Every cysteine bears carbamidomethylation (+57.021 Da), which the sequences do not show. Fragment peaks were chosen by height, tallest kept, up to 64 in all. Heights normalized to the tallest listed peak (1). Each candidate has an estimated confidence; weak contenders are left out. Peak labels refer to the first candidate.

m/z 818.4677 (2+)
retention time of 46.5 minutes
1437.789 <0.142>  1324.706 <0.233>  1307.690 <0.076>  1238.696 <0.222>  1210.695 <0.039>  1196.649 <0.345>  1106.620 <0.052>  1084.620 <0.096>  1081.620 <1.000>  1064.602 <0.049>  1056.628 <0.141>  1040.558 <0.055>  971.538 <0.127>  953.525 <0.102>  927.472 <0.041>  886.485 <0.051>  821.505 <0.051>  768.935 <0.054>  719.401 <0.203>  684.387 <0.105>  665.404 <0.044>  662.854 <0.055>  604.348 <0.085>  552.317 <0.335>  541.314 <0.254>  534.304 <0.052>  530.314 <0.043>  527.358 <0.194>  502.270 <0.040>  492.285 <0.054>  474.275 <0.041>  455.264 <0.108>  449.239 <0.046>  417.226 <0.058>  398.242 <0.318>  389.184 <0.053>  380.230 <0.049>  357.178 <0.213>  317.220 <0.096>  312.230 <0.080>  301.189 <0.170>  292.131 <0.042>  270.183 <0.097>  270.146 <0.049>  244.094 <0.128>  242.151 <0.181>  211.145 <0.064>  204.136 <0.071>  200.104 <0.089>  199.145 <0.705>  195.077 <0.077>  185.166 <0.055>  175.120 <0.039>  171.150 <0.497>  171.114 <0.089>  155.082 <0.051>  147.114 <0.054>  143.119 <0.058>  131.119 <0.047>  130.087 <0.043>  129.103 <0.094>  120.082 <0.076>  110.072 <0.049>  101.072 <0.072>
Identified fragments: y1 +K 147.114, y2 +G 204.136, y3 +P 301.189, y4 +P 398.242, y5 +G 455.264, y6 +P 552.317, y7 +L 665.404, y8 +R 821.505, y10 +PY 1081.620, y10++ 541.314, y11 +D 1196.649, y12 +Q 1324.706, y12++ 662.854, y13 +I 1437.789, y13++ 719.401, y14++ +V 768.935, b2 +VV 199.145, b3 +I 312.230, b8 971.538, b9 +L 1084.620, b11 +PG 1238.696, y1-H2O 129.103, y1-NH3 130.087, y4-H2O 380.230, y10-NH3 1064.602, y12-NH3 1307.690, b8-H2O 953.525, b9-NH3++ 534.304, a2 171.150, a9 1056.628, a11 1210.695, int(PG) 155.082, int(LP) 211.145, int(IQ) 242.151, int(QD) 244.094, int(IQD) 357.178, int(PYR) 417.226, int(PYRL) 530.314, int(PYRLPG) 684.387, Q immonium 101.072
Hits: {"VVIQDPYRLPGPPGK": "99%"}
Mods: none
Monoisotopic mass: 1634.9144 Da
Error: +3.9 ppm
Explained intensity: 81%
Protein match: Titin (TTN, Q8WZ42)
Measured neutral mass: 1634.921 Da
Residues the ladder does not order: P6-Y7

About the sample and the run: organism=Homo sapiens. Sample details: clinical group: histologically normal; time: adult; material: heart; extract: basic reversed-phase peptide fractionation; method: basic reversed-phase fractionation, LTQ Orbitrap Velos; fraction: 20. Peptides were produced with trypsin as the protease. Note that fragmentation was by HCD.